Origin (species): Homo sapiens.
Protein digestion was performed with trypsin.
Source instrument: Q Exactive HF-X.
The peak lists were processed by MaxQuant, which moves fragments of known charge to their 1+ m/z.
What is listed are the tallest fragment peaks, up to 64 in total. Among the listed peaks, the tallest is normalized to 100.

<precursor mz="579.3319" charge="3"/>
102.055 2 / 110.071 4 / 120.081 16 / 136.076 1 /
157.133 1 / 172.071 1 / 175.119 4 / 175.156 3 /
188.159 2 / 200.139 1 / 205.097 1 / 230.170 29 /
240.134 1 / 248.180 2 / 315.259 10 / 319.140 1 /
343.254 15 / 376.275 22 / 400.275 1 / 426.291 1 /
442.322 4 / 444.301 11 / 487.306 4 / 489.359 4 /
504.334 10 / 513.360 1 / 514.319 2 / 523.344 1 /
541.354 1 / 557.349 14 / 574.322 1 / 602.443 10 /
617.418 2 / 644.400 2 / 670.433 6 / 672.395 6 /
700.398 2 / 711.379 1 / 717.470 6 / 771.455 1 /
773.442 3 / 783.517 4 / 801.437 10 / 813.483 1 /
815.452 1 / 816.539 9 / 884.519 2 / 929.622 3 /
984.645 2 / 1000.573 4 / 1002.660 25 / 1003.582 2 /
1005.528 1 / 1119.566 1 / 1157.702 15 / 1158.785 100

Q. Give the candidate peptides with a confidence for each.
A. (tmt)-LTPMEFGNLQK(tmt)
Match probability: 0.99

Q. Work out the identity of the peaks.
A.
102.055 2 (imm. E) / 110.071 4 (?) / 120.081 16 (imm. F) / 136.076 1 (?) /
157.133 1 (?) / 172.071 1 (?) / 175.119 4 (?) / 175.156 3 (?) /
188.159 2 (?) / 200.139 1 (?) / 205.097 1 (?) / 230.170 29 (tag ion) /
240.134 1 (?) / 248.180 2 (?) / 315.259 10 (a1) / 319.140 1 (internal FGN) /
343.254 15 (b1) / 376.275 22 (y1) / 400.275 1 (?) / 426.291 1 (b2-H2O) /
442.322 4 (?) / 444.301 11 (b2) / 487.306 4 (y2-NH3) / 489.359 4 (?) /
504.334 10 (y2) / 513.360 1 (a3) / 514.319 2 (?) / 523.344 1 (b3-H2O) /
541.354 1 (b3) / 557.349 14 (?) / 574.322 1 (?) / 602.443 10 (?) /
617.418 2 (y3) / 644.400 2 (a4) / 670.433 6 (?) / 672.395 6 (b4) /
700.398 2 (?) / 711.379 1 (?) / 717.470 6 (?) / 771.455 1 (y5-NH3) /
773.442 3 (a5) / 783.517 4 (?) / 801.437 10 (b5) / 813.483 1 (?) /
815.452 1 (?) / 816.539 9 (?) / 884.519 2 (?) / 929.622 3 (?) /
984.645 2 (?) / 1000.573 4 (?) / 1002.660 25 (?) / 1003.582 2 (?) /
1005.528 1 (b7) / 1119.566 1 (b8) / 1157.702 15 (?) / 1158.785 100 (?)

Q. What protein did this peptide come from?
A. Mucin-5AC (MUC5AC, P98088), residues 230 to 240.

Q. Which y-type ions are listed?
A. y1, y2 and y3.

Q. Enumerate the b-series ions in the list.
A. b1, b2, b3, b4, b5, b7 and b8.